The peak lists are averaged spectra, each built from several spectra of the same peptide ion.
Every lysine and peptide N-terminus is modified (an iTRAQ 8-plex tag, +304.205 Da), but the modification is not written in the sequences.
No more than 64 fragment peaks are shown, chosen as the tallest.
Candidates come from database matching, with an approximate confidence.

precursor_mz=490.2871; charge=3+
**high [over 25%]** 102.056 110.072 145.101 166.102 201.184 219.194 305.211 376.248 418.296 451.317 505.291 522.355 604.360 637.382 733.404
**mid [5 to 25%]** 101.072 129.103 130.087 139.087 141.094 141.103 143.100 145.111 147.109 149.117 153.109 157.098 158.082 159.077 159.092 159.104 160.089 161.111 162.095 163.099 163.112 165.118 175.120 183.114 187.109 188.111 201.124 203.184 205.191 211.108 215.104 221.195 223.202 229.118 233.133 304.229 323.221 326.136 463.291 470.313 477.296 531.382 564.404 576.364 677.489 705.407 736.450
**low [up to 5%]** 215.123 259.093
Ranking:
1. AEVEVDAK (very strong, 99%)
Elemental formula: C50[13C]14H109N15[15N]2O21
Calculated mass: 1467.8394 Da
Bond coverage: 7 of 7
Protein: DNA gyrase subunit A (gyrA, P0AES4)
Protein's organism: Escherichia coli
Residues the ladder does not order: none
Fragment assignments:
b2	505.291
y1	451.317
b4	733.404
immonium E	102.056
b1	376.248
b3	604.360
y3	637.382
y2	522.355
intact tag	305.211
a2	477.296
a3	576.364
y4	736.450
a4	705.407

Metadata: The sample material stems from Escherichia coli. Peptide fragmentation: HCD.